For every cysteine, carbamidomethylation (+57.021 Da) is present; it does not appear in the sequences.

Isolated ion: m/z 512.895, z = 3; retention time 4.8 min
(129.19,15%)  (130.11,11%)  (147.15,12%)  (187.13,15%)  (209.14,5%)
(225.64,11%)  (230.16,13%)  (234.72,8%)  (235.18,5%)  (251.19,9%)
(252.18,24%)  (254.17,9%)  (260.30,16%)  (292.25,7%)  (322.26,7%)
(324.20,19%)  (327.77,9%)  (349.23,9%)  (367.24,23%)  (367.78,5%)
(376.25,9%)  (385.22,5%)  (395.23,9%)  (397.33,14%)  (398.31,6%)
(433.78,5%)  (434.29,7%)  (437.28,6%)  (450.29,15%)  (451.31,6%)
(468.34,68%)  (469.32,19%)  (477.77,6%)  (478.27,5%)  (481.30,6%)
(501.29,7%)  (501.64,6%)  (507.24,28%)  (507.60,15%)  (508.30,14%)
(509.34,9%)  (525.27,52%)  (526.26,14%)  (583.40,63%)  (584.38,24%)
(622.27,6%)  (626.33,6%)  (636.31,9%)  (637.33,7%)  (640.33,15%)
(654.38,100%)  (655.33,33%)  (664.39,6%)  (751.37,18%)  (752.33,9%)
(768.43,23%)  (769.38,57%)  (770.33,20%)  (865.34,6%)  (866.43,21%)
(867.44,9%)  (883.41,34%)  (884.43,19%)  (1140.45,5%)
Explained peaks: 147.15 is y1+, 260.30 is y2+, 397.33 is y3+, 468.34 is y4+, 583.40 is y5+, 292.25 is y5++, 768.43 is y7+, 252.18 is b2+, 367.24 is b3+, 525.27 is b5+, 769.38 is b7+, 477.77 is b9++, 1140.45 is b11+, 129.19 is y1-H2O+, 349.23 is b3-H2O+, 636.31 is b6-H2O+, 865.34 is b8-H2O+, 626.33 is a6+, 327.77 is b6++ or y6++, 450.29 is b4-H2O+ or y4-H2O+, 654.38 is y6+ or b6+, 866.43 is y8-NH3+ or b8-NH3+, 883.41 is b8+ or y8+, 469.32 is y4+ M+1, 526.26 is b5+ M+1, 584.38 is y5+ M+1, 770.33 is b7+ M+1
Likeliest peptide: HNDTGEDNADAHLK
Confidence in the match: near certain
Modified residues: none | Chemical formula: C61H93N21O26 | Calculated monoisotopic mass: 1535.6601 Da | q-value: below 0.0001 | Measured neutral mass: 1535.663 Da | Order taken from the database: H1-N2, T4-G5, E6-D7, N8-A9

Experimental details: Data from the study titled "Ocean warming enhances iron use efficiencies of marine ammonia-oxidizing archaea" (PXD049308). Sampled organism(s): Nitrosopumilus maritimus SCM1. The sample: strain: SCM1; material: whole cells; medium: trace metal clean medium with 1 mM ammonia. Digestion of the proteins employed trypsin. The mass spectrometer used for acquisition was Orbitrap Fusion. Fragments were measured at unit resolution, so match them within 0.5 m/z.